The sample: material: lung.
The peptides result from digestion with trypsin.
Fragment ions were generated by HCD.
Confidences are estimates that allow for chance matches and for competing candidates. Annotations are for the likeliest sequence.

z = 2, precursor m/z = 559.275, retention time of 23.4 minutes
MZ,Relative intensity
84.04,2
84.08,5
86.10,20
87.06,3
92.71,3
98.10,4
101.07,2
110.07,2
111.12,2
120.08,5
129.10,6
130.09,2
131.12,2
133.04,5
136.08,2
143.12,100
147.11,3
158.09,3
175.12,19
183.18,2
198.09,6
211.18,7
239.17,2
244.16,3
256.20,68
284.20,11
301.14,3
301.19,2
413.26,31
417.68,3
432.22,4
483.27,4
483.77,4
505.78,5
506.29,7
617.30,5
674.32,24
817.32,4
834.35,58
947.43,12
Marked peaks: 175.12 y1 +R | 432.22 y4 +AAD | 617.30 y7 +GGA | 674.32 y8 +G | 834.35 y9 +C[+57.0215] | 417.68 y9^2 | 947.43 y10 +L | 284.20 b2 +[+57.0215]-LL | 158.09 y1-NH3 | 817.32 y9-NH3 | 143.12 a1 | 256.20 a2 | 86.10 L/I immonium | 133.04 C(cam) immonium
Peptide candidates:
#1 [+57.0215]-LLC[+57.0215]GGGAAADR - 85%
Modifications: carbamidomethylation on the N-terminus and carbamidomethylation on C3 | Chemical formula: C44H76N16O16S | Precursor neutral mass: 1116.535 Da